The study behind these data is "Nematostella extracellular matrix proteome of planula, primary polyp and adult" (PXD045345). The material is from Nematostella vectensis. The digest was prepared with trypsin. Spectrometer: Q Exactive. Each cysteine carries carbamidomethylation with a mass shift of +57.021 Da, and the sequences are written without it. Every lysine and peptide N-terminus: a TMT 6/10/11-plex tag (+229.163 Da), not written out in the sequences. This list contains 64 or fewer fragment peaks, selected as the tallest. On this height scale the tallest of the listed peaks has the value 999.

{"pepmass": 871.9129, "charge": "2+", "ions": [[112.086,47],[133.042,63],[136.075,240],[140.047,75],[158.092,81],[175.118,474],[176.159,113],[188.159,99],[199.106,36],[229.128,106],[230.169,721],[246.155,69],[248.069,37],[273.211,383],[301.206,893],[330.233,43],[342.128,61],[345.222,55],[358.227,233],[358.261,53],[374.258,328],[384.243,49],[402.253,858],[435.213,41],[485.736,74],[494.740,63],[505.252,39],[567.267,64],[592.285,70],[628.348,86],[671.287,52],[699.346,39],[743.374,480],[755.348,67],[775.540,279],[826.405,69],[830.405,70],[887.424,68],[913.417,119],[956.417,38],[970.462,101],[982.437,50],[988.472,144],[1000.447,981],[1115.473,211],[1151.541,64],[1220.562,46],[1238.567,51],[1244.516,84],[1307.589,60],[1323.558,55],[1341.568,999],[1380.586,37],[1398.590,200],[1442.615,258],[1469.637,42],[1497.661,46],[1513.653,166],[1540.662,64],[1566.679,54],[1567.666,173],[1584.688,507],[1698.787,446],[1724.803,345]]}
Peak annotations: immonium R-17 112.086 | immonium C(cam) 133.042 | immonium Y 136.075 | y1-17 158.092 | y1 175.118 | internal TP 199.106 | y2-17 229.128 | tag ion 230.169 | y2 246.155 | internal SC 248.069 | a1 273.211 | b1 301.206 | internal PED 342.128 | y3 345.222 | a2 374.258 | b2-18 384.243 | b2 402.253 | y4 505.252 | y5 592.285 | b4 628.348 | y12(2+) 671.287 | b5 743.374 | y6 755.348 | b6 830.405 | b7 887.424 | y8 913.417 | b8-18 970.462 | y9-18 982.437 | b8 988.472 | y9 1000.447 | y10 1115.473 | b9 1151.541 | b10-18 1220.562 | b10 1238.567 | y11 1244.516 | y12-18 1323.558 | y12 1341.568 | b11-18 1380.586 | b11 1398.590 | y13 1442.615 | b12 1497.661
Rank 1: ATPEDSGTYSCVAR
Confidence in the match: near certain
Chemical formula: C69[13C]4H116N19[15N]O27S; Calculated monoisotopic mass: 1741.8144 Da; Intensity explained: 74%; Cleavages seen: 13 of 13; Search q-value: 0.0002; From protein: Ig-like domain-containing protein (NEMVEDRAFT_v1g41698, A7SSL0); Protein positions: 135-148; Taxon: Nematostella vectensis; Stretches of unproven order: none